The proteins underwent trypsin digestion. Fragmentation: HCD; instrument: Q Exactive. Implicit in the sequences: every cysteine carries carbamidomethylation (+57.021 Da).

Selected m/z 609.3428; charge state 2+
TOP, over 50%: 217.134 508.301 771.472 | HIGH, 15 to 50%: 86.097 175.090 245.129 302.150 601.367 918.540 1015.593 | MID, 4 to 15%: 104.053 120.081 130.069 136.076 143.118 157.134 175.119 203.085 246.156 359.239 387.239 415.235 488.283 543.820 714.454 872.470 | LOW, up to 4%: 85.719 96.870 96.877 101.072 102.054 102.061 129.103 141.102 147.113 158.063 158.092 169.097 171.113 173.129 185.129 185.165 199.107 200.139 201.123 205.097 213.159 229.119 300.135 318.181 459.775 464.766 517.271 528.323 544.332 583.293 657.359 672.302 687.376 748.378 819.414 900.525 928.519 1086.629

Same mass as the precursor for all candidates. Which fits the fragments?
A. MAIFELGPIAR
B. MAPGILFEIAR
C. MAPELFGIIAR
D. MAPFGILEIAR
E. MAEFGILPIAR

D.

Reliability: 99%
Labelled peaks:
| m/z | ion |
|---|---|
| 86.097 | Imm-L/I |
| 102.054 | Imm-E |
| 104.053 | Imm-M |
| 120.081 | Imm-F |
| 141.102 | AP-CO internal |
| 143.118 | GI-CO internal |
| 157.134 | IA-CO internal |
| 158.092 | y1-NH3 |
| 169.097 | AP internal |
| 171.113 | GI internal |
| 175.090 | a2 |
| 175.119 | y1 |
| 185.129 | IA internal |
| 203.085 | b2 |
| 205.097 | FG internal |
| 217.134 | PF-CO internal |
| 245.129 | PF internal |
| 246.156 | y2 |
| 300.135 | b3 |
| 302.150 | PFG internal |
| 318.181 | FGI internal |
| 359.239 | y3 |
| 415.235 | PFGI internal |
| 459.775 | y8^2 |
| 488.283 | y4 |
| 508.301 | y9^2 |
| 543.820 | y10^2 |
| 601.367 | y5 |
| 657.359 | PFGILE internal |
| 714.454 | y6 |
| 771.472 | y7 |
| 900.525 | y8-H2O |
| 918.540 | y8 |
| 1015.593 | y9 |
| 1086.629 | y10 |